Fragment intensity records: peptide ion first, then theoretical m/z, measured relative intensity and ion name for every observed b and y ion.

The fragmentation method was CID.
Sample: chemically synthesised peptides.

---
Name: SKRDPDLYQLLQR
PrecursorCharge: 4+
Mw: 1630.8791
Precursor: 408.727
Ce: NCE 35
mz: [152.092, 163.092, 175.119, 195.443, 208.634, 216.134, 244.135, 265.176, 271.480, 303.178, 325.835, 329.206, 350.175, 368.521, 372.235, 416.262, 443.910, 467.279, 486.596, 487.262, 488.248, 515.623, 529.346, 552.278, 573.319, 584.315, 608.820, 657.404, 665.362, 699.342, 708.883, 729.391, 772.931, 812.426, 820.468, 933.552, 975.489]
height: [7, 1, 37, 1, 87, 4, 42, 74, 2, 898, 7, 27, 6, 518, 13, 712, 555, 6, 7, 73, 223, 4, 291, 999, 44, 5, 980, 13, 27, 2, 1, 1, 1, 1, 1, 1, 1]
ion: ["y2 2+", "b4 3+", "y1", "b5 3+", "y3 2+", "b2", "b4 2+", "y4 2+", "b7 3+", "y2", "b8 3+", "y5 2+", "b6 2+", "b9 3+", "b3", "y3", "b11 3+", "y7 2+", "b12 3+", "b4", "b8 2+", "y12 3+", "y4", "b9 2+", "y9 2+", "b5", "b10 2+", "y5", "b11 2+", "b6", "y11 2+", "b12 2+", "y12 2+", "b7", "y6", "y7", "b8"]

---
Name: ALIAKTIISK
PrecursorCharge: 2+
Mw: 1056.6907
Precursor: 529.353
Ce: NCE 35
mz: [185.128, 234.145, 249.176, 281.184, 298.213, 345.231, 347.229, 356.242, 369.250, 380.750, 412.784, 437.292, 456.300, 460.313, 493.834, 497.345, 561.361, 598.392, 689.456, 711.476, 760.493, 824.560, 873.577, 911.592, 986.661]
height: [128, 97, 4, 2, 124, 32, 57, 3, 67, 41, 12, 999, 35, 40, 168, 42, 243, 28, 284, 45, 612, 150, 339, 79, 3]
ion: ["b2", "y2", "b5 2+", "y5 2+", "b3", "y6 2+", "y3", "b7 2+", "b4", "y7 2+", "b8 2+", "y8 2+", "b9 2+", "y4", "y9 2+", "b5", "y5", "b6", "y6", "b7", "y7", "b8", "y8", "b9", "y9"]

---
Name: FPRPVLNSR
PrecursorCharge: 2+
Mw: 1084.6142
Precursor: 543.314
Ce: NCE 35
mz: [175.119, 245.128, 245.143, 249.645, 262.151, 299.179, 343.203, 355.721, 376.194, 401.230, 412.742, 421.254, 456.259, 469.780, 489.278, 498.282, 588.346, 597.351, 685.399, 710.435, 824.478, 841.500, 911.510, 938.553]
height: [52, 43, 43, 2, 20, 10, 39, 14, 23, 157, 124, 227, 34, 71, 57, 77, 25, 67, 999, 147, 170, 30, 114, 36]
ion: ["y1", "b2", "y4 2+", "b4 2+", "y2", "b5 2+", "y6 2+", "b6 2+", "y3", "b3", "b7 2+", "y7 2+", "b8 2+", "y8 2+", "y4", "b4", "y5", "b5", "y6", "b6", "b7", "y7", "b8", "y8"]

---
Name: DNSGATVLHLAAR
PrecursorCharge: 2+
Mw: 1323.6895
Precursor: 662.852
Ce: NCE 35
mz: [230.077, 246.156, 317.109, 317.193, 340.714, 374.131, 390.248, 430.277, 440.772, 445.168, 448.217, 476.290, 504.759, 504.801, 540.278, 546.215, 548.317, 567.336, 605.339, 645.284, 680.420, 758.368, 779.489, 880.536, 895.427, 951.573, 1008.511, 1008.595, 1079.548, 1095.627, 1150.585]
height: [40, 57, 190, 190, 20, 14, 7, 300, 86, 81, 1, 54, 214, 214, 4, 51, 506, 745, 696, 272, 999, 62, 423, 714, 161, 136, 384, 384, 108, 97, 79]
ion: ["b2", "y2", "b3", "y3", "y6 2+", "b4", "y7 2+", "y4", "y8 2+", "b5", "b9 2+", "y9 2+", "b10 2+", "y10 2+", "b11 2+", "b6", "y11 2+", "y5", "y12 2+", "b7", "y6", "b8", "y7", "y8", "b9", "y9", "b10", "y10", "b11", "y11", "b12"]

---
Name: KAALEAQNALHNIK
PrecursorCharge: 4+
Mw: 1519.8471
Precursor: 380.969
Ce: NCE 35
mz: [136.092, 147.113, 171.104, 192.634, 200.139, 208.799, 232.478, 256.153, 257.155, 260.197, 271.176, 292.674, 312.695, 313.179, 336.858, 348.214, 374.240, 379.872, 383.212, 384.261, 405.235, 413.725, 417.567, 421.226, 441.246, 449.243, 464.925, 469.264, 504.783, 505.785, 511.299, 513.303, 569.304, 574.315, 584.340, 624.383, 625.846, 661.365, 695.420, 712.399, 809.463, 826.442]
height: [4, 10, 6, 34, 32, 11, 1, 7, 203, 3, 137, 131, 30, 120, 380, 78, 61, 1, 1, 41, 360, 17, 10, 4, 14, 23, 28, 445, 999, 157, 11, 256, 96, 5, 32, 6, 3, 5, 3, 1, 1, 1]
ion: ["b3 2+", "y1", "y4 3+", "b4 2+", "b2", "y5 3+", "y6 3+", "y4 2+", "b5 2+", "y2", "b3", "b6 2+", "y5 2+", "y8 3+", "y9 3+", "y6 2+", "y3", "y10 3+", "b11 3+", "b4", "y7 2+", "b8 2+", "y11 3+", "b12 3+", "y12 3+", "b9 2+", "y13 3+", "y8 2+", "y9 2+", "b10 2+", "y4", "b5", "y10 2+", "b11 2+", "b6", "y5", "y11 2+", "y12 2+", "y6", "b7", "y7", "b8"]

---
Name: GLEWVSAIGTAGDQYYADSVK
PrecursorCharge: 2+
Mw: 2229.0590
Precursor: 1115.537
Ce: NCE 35
mz: [333.213, 448.240, 486.235, 519.277, 573.259, 585.303, 659.302, 672.335, 682.341, 743.372, 744.354, 779.873, 823.389, 845.404, 856.456, 872.923, 913.478, 965.963, 973.463, 1014.525, 1085.563, 1087.026, 1088.490, 1142.584, 1145.511, 1216.548, 1257.611, 1317.596, 1374.617, 1385.670, 1487.701, 1548.733, 1558.738, 1645.770, 1711.796, 1744.839, 1782.833, 1897.860, 1984.892]
height: [8, 28, 30, 50, 9, 70, 6, 35, 92, 145, 43, 4, 4, 69, 332, 10, 87, 76, 89, 74, 136, 65, 105, 25, 645, 263, 31, 200, 999, 29, 271, 58, 96, 197, 42, 32, 19, 29, 8]
ion: ["y3", "y4", "b4", "y5", "y10 2+", "b5", "y12 2+", "b6", "y6", "b7", "y14 2+", "y15 2+", "y16 2+", "y7", "b8", "y17 2+", "b9", "y18 2+", "y8", "b10", "b11", "y20 2+", "y9", "b12", "y10", "y11", "b13", "y12", "y13", "b14", "y14", "b15", "y15", "y16", "b16", "y17", "b17", "b18", "b19"]

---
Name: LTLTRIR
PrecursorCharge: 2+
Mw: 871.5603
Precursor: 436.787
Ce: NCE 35
mz: [175.119, 215.139, 273.180, 288.203, 293.190, 328.223, 329.722, 380.245, 444.304, 545.352, 585.372, 658.436, 698.456, 759.484]
height: [999, 429, 99, 335, 8, 24, 688, 995, 87, 429, 773, 534, 795, 157]
ion: ["y1", "b2", "y4 2+", "y2", "b5 2+", "b3", "y5 2+", "y6 2+", "y3", "y4", "b5", "y5", "b6", "y6"]

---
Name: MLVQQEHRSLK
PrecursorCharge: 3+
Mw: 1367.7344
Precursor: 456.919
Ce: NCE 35
mz: [130.602, 147.113, 174.118, 245.132, 252.169, 260.197, 320.698, 344.200, 347.229, 385.219, 433.713, 449.249, 472.259, 503.330, 513.278, 600.317, 611.822, 619.354, 640.389, 729.360, 769.432, 866.419, 897.490, 1025.549, 1109.552]
height: [1, 4, 2, 185, 2, 3, 37, 27, 5, 12, 3, 44, 5, 4, 251, 6, 30, 999, 9, 5, 3, 2, 4, 1, 1]
ion: ["y2 2+", "y1", "y3 2+", "b2", "y4 2+", "y2", "y5 2+", "b3", "y3", "y6 2+", "b7 2+", "y7 2+", "b4", "y4", "y8 2+", "b5", "b10 2+", "y10 2+", "y5", "b6", "y6", "b7", "y7", "y8", "b9"]